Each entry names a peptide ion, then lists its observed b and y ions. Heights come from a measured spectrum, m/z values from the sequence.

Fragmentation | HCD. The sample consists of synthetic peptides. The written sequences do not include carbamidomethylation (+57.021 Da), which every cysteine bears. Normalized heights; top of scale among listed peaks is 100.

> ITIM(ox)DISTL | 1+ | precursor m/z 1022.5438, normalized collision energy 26
215.139 3 b2
233.150 1 y2
328.223 5 b3
475.258 20 b4
548.293 1 y5
590.285 100 b5
695.328 12 y6
703.370 54 b6
790.401 14 b7
808.412 9 y7
891.449 8 b8

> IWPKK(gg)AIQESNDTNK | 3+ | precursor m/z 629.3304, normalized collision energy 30
147.113 6 y1
261.156 5 y2
300.171 20 b2
362.203 4 y3
419.750 2 b6^2
591.273 2 y5
678.305 8 y6
745.384 6 y12^2
793.910 100 y13^2
807.348 11 y7
886.950 4 y14^2
935.406 10 y8
1048.491 3 y9
1119.528 4 y10
1361.666 3 y11

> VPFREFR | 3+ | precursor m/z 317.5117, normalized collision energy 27
175.119 4 y1
197.128 2 b2
304.169 2 y4^2
322.187 11 y2
377.703 25 y5^2
426.230 100 y6^2
451.230 3 y3

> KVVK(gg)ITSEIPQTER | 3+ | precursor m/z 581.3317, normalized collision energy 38
175.119 9 y1
228.171 2 b2
304.162 1 y2
315.664 21 y5^2
327.239 5 b3
392.258 1 b6^2
405.209 9 y3
533.268 13 y4
569.377 6 b4
630.321 100 y5
682.461 6 b5
743.405 7 y6
783.509 3 b6
870.541 2 b7
872.447 4 y7
959.479 7 y8
999.583 11 b8
1060.527 3 y9
1112.667 2 b9

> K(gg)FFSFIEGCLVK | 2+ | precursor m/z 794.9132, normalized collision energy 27
147.113 11 y1
246.181 5 y2
390.214 35 b2
537.282 33 b3
576.317 16 y5
624.314 12 b4
705.360 22 y6
771.382 13 b5
818.444 27 y7
884.466 12 b6
965.512 23 y8
1013.509 13 b7
1052.544 62 y9
1199.613 100 y10
1346.681 21 y11

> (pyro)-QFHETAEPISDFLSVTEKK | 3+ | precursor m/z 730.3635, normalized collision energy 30
147.113 7 y1
275.208 9 y2
346.203 2 y6^2
396.167 10 b3
402.745 3 y7^2
404.250 3 y3
413.672 9 b7^2
462.198 12 b8^2
476.279 7 y8^2
505.298 11 y4
518.740 5 b9^2
525.209 12 b4
533.793 3 y9^2
562.256 4 b10^2
577.309 12 y10^2
604.366 8 y5
619.770 1 b11^2
626.257 10 b5
633.851 1 y11^2
682.377 22 y12^2
691.398 43 y6
697.294 20 b6
746.898 1 y13^2
782.417 1 y14^2
793.362 2 b14^2
804.483 25 y7
826.337 100 b7
832.941 5 y15^2
897.462 2 y16^2
923.389 7 b8
951.551 7 y8
1036.473 9 b9
1066.578 11 y9
1123.505 1 b10
1153.610 36 y10
1238.532 15 b11
1266.694 3 y11
1385.601 4 b12